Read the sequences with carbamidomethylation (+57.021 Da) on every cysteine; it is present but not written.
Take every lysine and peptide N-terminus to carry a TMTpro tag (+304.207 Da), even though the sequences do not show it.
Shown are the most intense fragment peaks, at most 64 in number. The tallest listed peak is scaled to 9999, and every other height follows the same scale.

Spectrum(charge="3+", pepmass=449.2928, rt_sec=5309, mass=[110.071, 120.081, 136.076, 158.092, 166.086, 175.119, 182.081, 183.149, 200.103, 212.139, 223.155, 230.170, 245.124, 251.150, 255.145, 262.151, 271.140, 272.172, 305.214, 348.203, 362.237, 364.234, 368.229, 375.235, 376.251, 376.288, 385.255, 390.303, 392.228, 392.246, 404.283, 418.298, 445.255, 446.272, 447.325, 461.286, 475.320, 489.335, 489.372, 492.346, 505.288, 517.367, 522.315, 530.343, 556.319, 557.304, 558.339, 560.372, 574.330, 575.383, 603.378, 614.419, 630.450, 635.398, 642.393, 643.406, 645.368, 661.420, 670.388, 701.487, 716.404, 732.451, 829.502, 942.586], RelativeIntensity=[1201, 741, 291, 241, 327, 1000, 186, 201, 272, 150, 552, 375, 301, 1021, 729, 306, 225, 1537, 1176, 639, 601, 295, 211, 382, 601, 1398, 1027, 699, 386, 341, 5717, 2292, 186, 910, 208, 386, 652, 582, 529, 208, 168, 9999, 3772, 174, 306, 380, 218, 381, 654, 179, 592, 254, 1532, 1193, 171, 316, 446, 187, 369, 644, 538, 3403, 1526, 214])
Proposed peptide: VLPPLHLPR [0.99]
Mods: only the fixed ones
Calculated monoisotopic mass: 1344.8566 Da
Cleavages seen: 8 of 8
Measured neutral mass: 1344.857 Da
Stretches of unproven order: none
Assigned peaks:
imm H	110.071
y1-NH3	158.092
y1	175.119
internal-LH-CO	223.155
internal-LH	251.150
y2-NH3	255.145
y2	272.172
intact tag	305.214
internal-PLH	348.203
internal-LHL	364.234
y3-NH3	368.229
a1	376.288
y3	385.255
b1	404.283
internal-PPLH	445.255
internal-PLHL	461.286
a2	489.372
y4-NH3	505.288
b2	517.367
y4	522.315
internal-PPLHL	558.339
b3	614.419
y5	635.398
y6	732.451
y7	829.502
y8	942.586

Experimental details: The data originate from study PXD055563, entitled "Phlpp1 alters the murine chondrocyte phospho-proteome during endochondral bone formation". This one is from Mus musculus. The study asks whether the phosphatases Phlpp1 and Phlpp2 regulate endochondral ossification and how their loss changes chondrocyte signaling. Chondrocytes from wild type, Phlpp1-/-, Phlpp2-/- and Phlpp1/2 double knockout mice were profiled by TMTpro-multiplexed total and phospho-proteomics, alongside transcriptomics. Recorded for this sample: material: chondrocytes; extract: total protein (unenriched); fraction: 09. Enzymatic digestion was performed using trypsin. Recorded on Orbitrap Fusion Lumos.